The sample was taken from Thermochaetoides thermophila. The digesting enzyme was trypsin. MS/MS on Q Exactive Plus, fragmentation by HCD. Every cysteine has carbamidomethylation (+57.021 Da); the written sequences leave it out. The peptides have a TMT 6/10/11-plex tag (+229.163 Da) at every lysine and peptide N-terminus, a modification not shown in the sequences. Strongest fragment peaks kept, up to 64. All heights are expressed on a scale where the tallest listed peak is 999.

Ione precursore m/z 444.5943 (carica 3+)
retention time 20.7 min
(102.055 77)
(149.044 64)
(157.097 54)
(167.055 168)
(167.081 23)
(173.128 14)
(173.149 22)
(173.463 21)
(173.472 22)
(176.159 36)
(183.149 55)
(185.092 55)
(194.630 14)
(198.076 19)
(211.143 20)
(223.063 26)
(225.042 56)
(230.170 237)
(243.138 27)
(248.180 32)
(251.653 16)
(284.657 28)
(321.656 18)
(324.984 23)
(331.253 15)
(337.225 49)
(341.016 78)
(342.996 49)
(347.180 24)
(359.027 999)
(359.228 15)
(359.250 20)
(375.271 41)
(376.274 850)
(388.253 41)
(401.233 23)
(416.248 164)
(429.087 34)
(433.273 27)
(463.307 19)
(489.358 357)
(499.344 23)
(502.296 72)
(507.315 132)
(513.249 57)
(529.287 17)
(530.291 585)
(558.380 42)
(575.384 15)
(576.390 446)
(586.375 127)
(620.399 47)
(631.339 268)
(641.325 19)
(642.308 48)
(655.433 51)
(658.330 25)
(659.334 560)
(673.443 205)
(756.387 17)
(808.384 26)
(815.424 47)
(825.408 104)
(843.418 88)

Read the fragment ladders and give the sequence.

Converting the precursor at m/z 444.5943 (3+) to neutral mass gives 1330.761 Da.

y fragments, read from the C-terminus, starting with one water and one proton (19.018):
y1 376.274: +357.256 = K(+229.16)
y2 489.358: +113.084 = L/I
y3 576.390: +87.032 = S
y4 673.443: +97.053 = P
MH+ exceeds the last y ion by 658.33, corresponding to a gap, left open

b series (read from the N-terminus; start 1.007, a proton):
b1 416.248: +415.241 = W with the terminal +229.16
b2 530.291: +114.043 = N
b3 659.334: +129.043 = E
b4 756.387: +97.053 = P
b5 843.418: +87.031 = S
Gap between the last b ion and the whole peptide (MH+, less water): 470.34 = maybe K(+229.16) + L/I; order not shown

For the matched peptide, WNEPSIK, the calculated mass is 1330.765 Da. The masses do not tell L from I, so that choice is not read from the ladders.

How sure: 99%
Fragment ions: immonium E at 102.055, int PS-CO at 157.097, int PS-H2O at 167.081, int PS at 185.092, intact tag at 230.170, y4++ at 337.225, y1-NH3 at 359.250, y1 at 376.274, a1 at 388.253, b1 at 416.248, y2 at 489.358, a2 at 502.296, b2 at 530.291, y3-H2O at 558.380, y3 at 576.390, a3 at 631.339, b3-H2O at 641.325, b3-NH3 at 642.308, y4-H2O at 655.433, b3 at 659.334, y4 at 673.443, b4 at 756.387, a5 at 815.424, b5-H2O at 825.408, b5 at 843.418